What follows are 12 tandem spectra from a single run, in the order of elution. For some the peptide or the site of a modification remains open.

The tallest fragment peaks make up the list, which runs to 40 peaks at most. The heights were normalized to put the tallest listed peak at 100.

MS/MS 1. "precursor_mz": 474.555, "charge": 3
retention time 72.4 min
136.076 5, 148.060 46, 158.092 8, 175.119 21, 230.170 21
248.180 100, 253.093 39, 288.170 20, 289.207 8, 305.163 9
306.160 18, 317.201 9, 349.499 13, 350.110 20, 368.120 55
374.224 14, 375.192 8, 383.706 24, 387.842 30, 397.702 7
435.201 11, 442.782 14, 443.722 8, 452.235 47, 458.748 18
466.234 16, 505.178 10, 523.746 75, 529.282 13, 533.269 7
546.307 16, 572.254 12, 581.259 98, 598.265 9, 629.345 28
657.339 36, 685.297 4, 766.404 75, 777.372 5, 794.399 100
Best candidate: [+229.1629]-SGTM[+15.9949]NSYEMR picked at isotope +1 (confidence 0.85) or something else (confidence 0.15)
Annotation: 136.076 is imm. Y, 158.092 is y1-NH3, 175.119 is y1, 230.170 is whole tag, 289.207 is a1, 306.160 is y2, 317.201 is b1, 374.224 is b2, 435.201 is y3, 598.265 is y4, 685.297 is y5

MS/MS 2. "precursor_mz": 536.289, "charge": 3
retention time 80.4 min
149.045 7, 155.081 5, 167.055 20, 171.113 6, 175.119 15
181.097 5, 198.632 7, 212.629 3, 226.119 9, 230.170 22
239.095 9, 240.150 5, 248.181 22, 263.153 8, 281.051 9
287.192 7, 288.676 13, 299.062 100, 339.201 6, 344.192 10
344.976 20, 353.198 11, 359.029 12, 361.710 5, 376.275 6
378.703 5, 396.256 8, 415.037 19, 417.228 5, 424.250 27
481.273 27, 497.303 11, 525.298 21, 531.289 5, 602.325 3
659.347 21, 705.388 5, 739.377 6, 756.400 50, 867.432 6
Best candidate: [+229.1629]-GHTPTQPGALNQ[+0.9840]R (confidence 0.85) or [+229.1629]-GHTPTQPGALN[+0.9840]QR (confidence 0.10)
The site of the modification is ambiguous.
Annotation (top candidate): 175.119 is y1, 212.629 is b2++, 226.119 is internal PGA, 230.170 is whole tag, 263.153 is b3++, 287.192 is b1, 339.201 is internal PGAL, 353.198 is b5-H2O++, 378.703 is y7++, 396.256 is a2, 417.228 is b6-H2O++, 424.250 is b2, 497.303 is a3, 525.298 is b3, 531.289 is y4, 602.325 is y5, 659.347 is y6, 705.388 is b5-H2O, 739.377 is y7-NH3, 756.400 is y7, 867.432 is y8-NH3

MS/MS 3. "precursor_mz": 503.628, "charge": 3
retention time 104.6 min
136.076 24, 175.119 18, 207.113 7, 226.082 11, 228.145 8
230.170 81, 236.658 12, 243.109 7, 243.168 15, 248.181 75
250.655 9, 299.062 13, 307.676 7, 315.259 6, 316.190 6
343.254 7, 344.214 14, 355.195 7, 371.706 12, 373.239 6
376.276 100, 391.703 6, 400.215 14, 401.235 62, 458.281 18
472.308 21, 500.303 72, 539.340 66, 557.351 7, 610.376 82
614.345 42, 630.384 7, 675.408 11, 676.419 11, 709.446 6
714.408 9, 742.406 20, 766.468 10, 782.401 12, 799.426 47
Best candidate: [+229.1629]-NGVNQGVAYK[+229.1629] picked at isotope +1 (confidence 0.99)
Annotation: 136.076 is imm. Y, 230.170 is whole tag, 243.109 is internal NQ, 344.214 is b1, 373.239 is a2, 376.276 is y1, 401.235 is b2, 472.308 is a3, 500.303 is b3, 539.340 is y2, 610.376 is y3, 614.345 is b4, 709.446 is y4, 714.408 is a5, 742.406 is b5, 766.468 is y5, 782.401 is b6-NH3, 799.426 is b6

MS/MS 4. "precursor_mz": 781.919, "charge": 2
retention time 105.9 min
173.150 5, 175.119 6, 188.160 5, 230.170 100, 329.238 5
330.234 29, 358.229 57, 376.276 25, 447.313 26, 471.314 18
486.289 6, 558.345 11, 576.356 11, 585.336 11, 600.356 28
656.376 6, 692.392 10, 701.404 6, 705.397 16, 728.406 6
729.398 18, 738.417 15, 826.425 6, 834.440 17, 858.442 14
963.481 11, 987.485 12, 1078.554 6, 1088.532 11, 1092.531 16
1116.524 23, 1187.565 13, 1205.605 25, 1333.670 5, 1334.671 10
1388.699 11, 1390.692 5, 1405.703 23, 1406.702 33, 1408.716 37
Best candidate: [+229.1629]-QLEEEEEAK[+229.1629] (confidence 0.99)
Annotation: 230.170 is whole tag, 330.234 is a1, 358.229 is b1, 376.276 is y1, 447.313 is y2, 471.314 is b2, 558.345 is y3-H2O, 576.356 is y3, 600.356 is b3, 701.404 is a4, 705.397 is y4, 729.398 is b4, 834.440 is y5, 858.442 is b5, 963.481 is y6, 987.485 is b6, 1088.532 is a7, 1092.531 is y7, 1116.524 is b7, 1187.565 is b8, 1205.605 is y8

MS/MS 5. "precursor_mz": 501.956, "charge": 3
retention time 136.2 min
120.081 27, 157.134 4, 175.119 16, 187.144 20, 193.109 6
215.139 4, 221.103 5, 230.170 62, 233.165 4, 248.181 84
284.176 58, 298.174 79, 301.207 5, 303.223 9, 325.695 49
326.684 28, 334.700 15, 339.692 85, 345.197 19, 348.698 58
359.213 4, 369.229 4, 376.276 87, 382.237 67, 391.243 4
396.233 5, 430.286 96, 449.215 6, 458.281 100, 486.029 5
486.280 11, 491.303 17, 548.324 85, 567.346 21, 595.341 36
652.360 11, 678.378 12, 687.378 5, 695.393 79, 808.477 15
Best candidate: [+229.1629]-S[+27.9949]LHTLFGDK[+229.1629] (confidence 0.90)
Annotation: 120.081 is imm. F, 187.144 is internal TL-CO, 215.139 is internal TL, 230.170 is whole tag, 298.174 is b3++, 339.692 is b4-H2O++, 345.197 is b1, 348.698 is b4++, 376.276 is y1, 396.233 is b5-H2O++, 430.286 is a2, 458.281 is b2, 491.303 is y2, 548.324 is y3, 567.346 is a3, 595.341 is b3, 678.378 is b4-H2O, 695.393 is y4, 808.477 is y5

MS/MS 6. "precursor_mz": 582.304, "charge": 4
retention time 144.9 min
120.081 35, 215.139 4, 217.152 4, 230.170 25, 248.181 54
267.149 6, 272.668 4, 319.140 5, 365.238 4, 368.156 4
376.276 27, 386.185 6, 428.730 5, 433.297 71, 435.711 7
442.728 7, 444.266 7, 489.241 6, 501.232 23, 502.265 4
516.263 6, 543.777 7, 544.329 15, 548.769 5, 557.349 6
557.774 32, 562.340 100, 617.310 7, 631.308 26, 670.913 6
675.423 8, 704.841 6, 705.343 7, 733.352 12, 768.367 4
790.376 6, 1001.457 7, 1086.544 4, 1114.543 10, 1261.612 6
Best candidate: [+229.1629]-TEHGSEMLFFGNAIEGK[+229.1629] picked at isotope +1 (confidence 0.99)
Annotation: 120.081 is imm. F, 217.152 is y2++, 230.170 is whole tag, 272.668 is y3-H2O++, 319.140 is internal FGN, 376.276 is y1, 433.297 is y2, 435.711 is b6++, 501.232 is b7++, 544.329 is y3-H2O, 548.769 is b8-H2O++, 557.774 is b8++, 562.340 is y3, 631.308 is b9++, 675.423 is y4, 704.841 is b10++, 705.343 is b10++ M+1, 733.352 is b11++, 790.376 is b12++, 1001.457 is b7, 1086.544 is a8, 1114.543 is b8, 1261.612 is b9

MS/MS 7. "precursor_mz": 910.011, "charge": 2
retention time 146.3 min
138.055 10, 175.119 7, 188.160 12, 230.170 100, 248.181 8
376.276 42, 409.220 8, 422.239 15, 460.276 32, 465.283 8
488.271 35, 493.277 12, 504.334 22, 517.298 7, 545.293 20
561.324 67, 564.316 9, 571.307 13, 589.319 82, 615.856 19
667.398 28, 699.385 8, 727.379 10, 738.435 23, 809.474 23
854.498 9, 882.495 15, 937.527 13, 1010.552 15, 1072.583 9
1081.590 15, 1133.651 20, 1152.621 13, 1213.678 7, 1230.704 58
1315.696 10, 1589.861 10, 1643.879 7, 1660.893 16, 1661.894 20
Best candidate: [+229.1629]-E[-18.0106]FTPPVQAAYQK[+229.1629] (confidence 0.85) or something else (confidence 0.15)
Annotation: 230.170 is whole tag, 376.276 is y1, 422.239 is internal PPVQ, 460.276 is a2, 488.271 is b2, 493.277 is internal PPVQA, 504.334 is y2, 561.324 is a3, 564.316 is internal PPVQAA, 571.307 is b3-H2O, 589.319 is b3, 615.856 is y9++, 667.398 is y3, 738.435 is y4, 809.474 is y5, 854.498 is a6, 882.495 is b6, 937.527 is y6, 1010.552 is b7, 1081.590 is b8, 1133.651 is y8, 1152.621 is b9, 1213.678 is y9-NH3, 1230.704 is y9, 1315.696 is b10

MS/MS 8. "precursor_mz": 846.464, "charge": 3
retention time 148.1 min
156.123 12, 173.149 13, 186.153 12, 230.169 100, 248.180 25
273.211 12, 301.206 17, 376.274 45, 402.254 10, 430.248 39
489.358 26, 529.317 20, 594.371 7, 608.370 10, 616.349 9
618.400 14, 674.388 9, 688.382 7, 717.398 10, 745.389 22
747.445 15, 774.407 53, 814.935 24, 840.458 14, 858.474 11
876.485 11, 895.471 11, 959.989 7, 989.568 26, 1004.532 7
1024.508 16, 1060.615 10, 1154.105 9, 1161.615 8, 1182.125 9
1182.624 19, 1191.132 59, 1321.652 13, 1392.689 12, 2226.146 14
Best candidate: [+229.1629]-AEVSELK[+229.1629]C[+57.0215]GDLEEELK[+229.1629] picked at isotope +1 (confidence 0.99)
Annotation: 230.169 is whole tag, 273.211 is a1, 301.206 is b1, 376.274 is y1, 402.254 is a2, 430.248 is b2, 489.358 is y2, 529.317 is b3, 608.370 is b7++, 616.349 is b4, 618.400 is y3, 688.382 is b8++, 717.398 is a5, 745.389 is b5, 747.445 is y4, 774.407 is b10++, 840.458 is prec-NH3+++, 858.474 is b6, 876.485 is y5, 895.471 is b12++, 959.989 is b13++, 989.568 is y6, 1004.532 is y13++, 1024.508 is b14++, 1161.615 is y8, 1321.652 is y9

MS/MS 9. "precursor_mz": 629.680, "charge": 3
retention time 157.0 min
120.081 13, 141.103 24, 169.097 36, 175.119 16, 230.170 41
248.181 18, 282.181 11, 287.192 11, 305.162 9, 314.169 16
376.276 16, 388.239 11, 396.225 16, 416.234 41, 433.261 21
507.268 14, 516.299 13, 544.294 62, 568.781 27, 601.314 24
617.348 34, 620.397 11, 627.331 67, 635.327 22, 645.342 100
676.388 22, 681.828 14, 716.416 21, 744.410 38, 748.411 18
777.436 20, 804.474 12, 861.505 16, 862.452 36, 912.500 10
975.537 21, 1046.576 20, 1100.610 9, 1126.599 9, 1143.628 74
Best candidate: [+229.1629]-GEQTVPALNLQNAFR (confidence 0.99)
Annotation: 120.081 is imm. F, 141.103 is internal PA-CO, 169.097 is internal PA, 175.119 is y1, 230.170 is whole tag, 282.181 is internal PAL, 287.192 is b1, 305.162 is y2-NH3, 388.239 is a2, 396.225 is internal PALN, 416.234 is b2, 507.268 is y4, 516.299 is a3, 544.294 is b3, 617.348 is a4, 627.331 is b4-H2O, 635.327 is y5, 645.342 is b4, 716.416 is a5, 744.410 is b5, 748.411 is y6, 862.452 is y7, 912.500 is b7, 975.537 is y8, 1046.576 is y9, 1126.599 is y10-NH3, 1143.628 is y10

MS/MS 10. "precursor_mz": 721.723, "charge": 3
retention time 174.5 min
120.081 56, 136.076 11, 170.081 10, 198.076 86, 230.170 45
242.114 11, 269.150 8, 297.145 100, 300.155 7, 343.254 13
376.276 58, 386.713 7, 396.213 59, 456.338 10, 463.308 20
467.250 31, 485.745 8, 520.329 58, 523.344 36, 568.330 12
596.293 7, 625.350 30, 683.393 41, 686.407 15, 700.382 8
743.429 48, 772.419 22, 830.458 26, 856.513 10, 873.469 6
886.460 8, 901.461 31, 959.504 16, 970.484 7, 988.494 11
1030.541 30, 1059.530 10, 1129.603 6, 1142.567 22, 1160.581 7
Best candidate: [+229.1629]-E[-18.0106]VQGFESATFLGYFK[+229.1629] (confidence 0.85) or something else (confidence 0.15)
Annotation: 120.081 is imm. F, 136.076 is imm. Y, 230.170 is whole tag, 376.276 is y1, 523.344 is y2, 568.330 is b3, 625.350 is b4, 686.407 is y3, 743.429 is y4, 772.419 is b5, 856.513 is y5, 873.469 is a6, 901.461 is b6, 970.484 is b7-H2O, 988.494 is b7, 1059.530 is b8, 1142.567 is b9-H2O, 1160.581 is b9

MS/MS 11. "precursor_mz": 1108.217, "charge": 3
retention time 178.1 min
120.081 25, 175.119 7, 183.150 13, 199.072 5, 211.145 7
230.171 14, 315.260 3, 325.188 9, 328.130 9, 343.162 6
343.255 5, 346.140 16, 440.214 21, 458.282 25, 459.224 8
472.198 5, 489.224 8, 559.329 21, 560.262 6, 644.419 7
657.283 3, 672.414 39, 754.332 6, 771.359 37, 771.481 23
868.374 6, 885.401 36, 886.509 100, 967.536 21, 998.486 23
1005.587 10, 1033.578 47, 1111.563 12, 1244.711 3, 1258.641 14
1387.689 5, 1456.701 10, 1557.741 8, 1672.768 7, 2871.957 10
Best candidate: [+229.1629]-LDTLVDFPINDLDM[+15.9949]SEFLINPNAGPC[+57.0215]R picked at isotope +1 (confidence 0.80) or [+229.1629]-LDTLVDFP[+15.9949]INDLDMSEFLINPNAGPC[+57.0215]R picked at isotope +1 (confidence 0.15)
The site of the modification is ambiguous.
Annotation (top candidate): 120.081 is imm. F, 175.119 is y1, 183.150 is internal PI-CO, 211.145 is internal PI, 230.171 is whole tag, 315.260 is a1, 325.188 is internal PIN, 343.162 is internal IND, 343.255 is b1, 440.214 is internal PIND, 458.282 is b2, 459.224 is internal VDFP, 472.198 is y4-NH3, 489.224 is y4, 559.329 is b3, 560.262 is y5, 644.419 is a4, 657.283 is y6-NH3, 672.414 is b4, 754.332 is y7-NH3, 771.359 is y7, 771.481 is b5, 868.374 is y8-NH3, 885.401 is y8, 886.509 is b6, 998.486 is y9, 1005.587 is a7, 1033.578 is b7, 1111.563 is y10, 1258.641 is y11, 1387.689 is y12, 1456.701 is y13-H2O, 1557.741 is y14-CH4SO, 1672.768 is y15-CH4SO

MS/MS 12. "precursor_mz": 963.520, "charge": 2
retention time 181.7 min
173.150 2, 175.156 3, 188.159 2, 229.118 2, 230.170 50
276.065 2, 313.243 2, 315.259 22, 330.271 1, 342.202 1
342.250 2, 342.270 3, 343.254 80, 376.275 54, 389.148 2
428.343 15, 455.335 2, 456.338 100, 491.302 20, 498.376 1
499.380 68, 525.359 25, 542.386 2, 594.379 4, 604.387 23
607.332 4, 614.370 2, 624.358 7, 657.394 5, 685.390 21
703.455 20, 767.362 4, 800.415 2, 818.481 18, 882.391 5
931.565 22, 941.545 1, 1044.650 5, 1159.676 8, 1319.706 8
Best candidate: [+229.1629]-LIC[+47.9847]C[+57.0215]DILDVLDK[+229.1629] (confidence 0.90)
Annotation: 229.118 is internal DI, 230.170 is whole tag, 276.065 is internal C[+57.0215]D, 315.259 is a1, 342.202 is internal DIL, 343.254 is b1, 376.275 is y1, 389.148 is internal C[+57.0215]DI, 428.343 is a2, 456.338 is b2, 491.302 is y2, 604.387 is y3, 607.332 is b3, 703.455 is y4, 767.362 is b4, 818.481 is y5, 882.391 is b5, 931.565 is y6, 1044.650 is y7, 1159.676 is y8, 1319.706 is y9

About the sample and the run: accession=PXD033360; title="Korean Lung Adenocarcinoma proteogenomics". Source species: Homo sapiens. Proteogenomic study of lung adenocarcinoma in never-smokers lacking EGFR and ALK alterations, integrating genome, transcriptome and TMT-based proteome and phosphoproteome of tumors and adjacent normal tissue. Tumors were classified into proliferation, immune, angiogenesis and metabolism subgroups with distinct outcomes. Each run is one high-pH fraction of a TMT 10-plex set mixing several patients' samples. Sample conditions: material: lung tissue; clinical group: never-smoker lung adenocarcinoma without EGFR or ALK alteration; extract: tryptic peptides, high-pH reversed-phase fraction, global proteome; fraction: 22. The digest was prepared with trypsin. Instrument: Q Exactive (fragmentation by HCD).